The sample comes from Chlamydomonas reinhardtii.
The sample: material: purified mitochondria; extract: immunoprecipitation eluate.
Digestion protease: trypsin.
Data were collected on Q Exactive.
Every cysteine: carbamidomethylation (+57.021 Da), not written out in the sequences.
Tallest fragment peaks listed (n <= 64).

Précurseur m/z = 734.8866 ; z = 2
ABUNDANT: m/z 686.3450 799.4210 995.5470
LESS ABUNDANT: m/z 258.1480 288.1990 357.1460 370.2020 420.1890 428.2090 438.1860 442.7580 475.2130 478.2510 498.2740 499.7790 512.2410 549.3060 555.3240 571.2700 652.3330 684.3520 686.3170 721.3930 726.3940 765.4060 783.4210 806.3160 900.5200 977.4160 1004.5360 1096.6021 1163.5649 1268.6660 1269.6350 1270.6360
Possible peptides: {"TVN[+0.9840]GTPVLPADDLR": "95%"}
Modifications: deamidation on N3
Formula: C63H105N17O23
Calculated monoisotopic mass: 1467.7569 Da
Precursor error: +1.2 ppm
Backbone bonds with an ion: 8 of 13
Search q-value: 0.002
Species: Chlamydomonas reinhardtii
Neutral mass: 1467.759 Da
Interpreted peaks: 288.1990 -> y(2)+; 498.2740 -> y(9)++; 571.2700 -> b(6)+; 652.3330 -> b(7)-H2O+; 684.3520 -> y(13)++; 686.3450 -> y(6)+; 765.4060 -> b(8)-H2O+; 783.4210 -> b(8)+; 799.4210 -> y(7)+; 995.5470 -> y(9)+; 1096.6021 -> y(10)+; 1163.5649 -> b(12)-H2O+; 1268.6660 -> y(12)+